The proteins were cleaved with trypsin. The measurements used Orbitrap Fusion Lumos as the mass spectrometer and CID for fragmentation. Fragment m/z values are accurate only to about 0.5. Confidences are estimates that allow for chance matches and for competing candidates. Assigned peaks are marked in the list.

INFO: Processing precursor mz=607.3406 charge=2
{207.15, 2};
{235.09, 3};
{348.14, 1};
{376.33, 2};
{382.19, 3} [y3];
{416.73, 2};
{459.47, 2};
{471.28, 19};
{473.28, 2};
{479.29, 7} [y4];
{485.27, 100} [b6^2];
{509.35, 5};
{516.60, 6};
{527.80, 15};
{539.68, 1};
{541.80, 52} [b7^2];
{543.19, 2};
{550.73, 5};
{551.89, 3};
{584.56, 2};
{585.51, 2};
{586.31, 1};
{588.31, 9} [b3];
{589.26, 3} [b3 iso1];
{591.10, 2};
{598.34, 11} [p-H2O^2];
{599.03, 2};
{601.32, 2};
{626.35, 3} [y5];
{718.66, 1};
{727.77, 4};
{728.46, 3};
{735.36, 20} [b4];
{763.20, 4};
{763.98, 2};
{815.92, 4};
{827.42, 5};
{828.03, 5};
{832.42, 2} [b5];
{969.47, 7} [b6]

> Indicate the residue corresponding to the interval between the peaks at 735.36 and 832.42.
The step is 97.06; proline (P) has residue mass 97.05 and matches it.

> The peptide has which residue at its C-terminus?
L/I (leucine or isoleucine).

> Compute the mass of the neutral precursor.
Take the m/z, subtract 1.00728, multiply what remains by 2, and you get 1212.667 Da.

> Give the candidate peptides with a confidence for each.
* [TMT6plex]-TQEFPHIL (0.99)

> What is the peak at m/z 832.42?
The ion b5 gives the peak at m/z 832.42; it corresponds to the first 5 residues (TQEFP), charge 1+.

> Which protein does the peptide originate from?
Endoplasmic reticulum aminopeptidase 1 (Erap1, Q9JJ22), residues 818 to 825.

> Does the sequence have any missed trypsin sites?
No site was missed.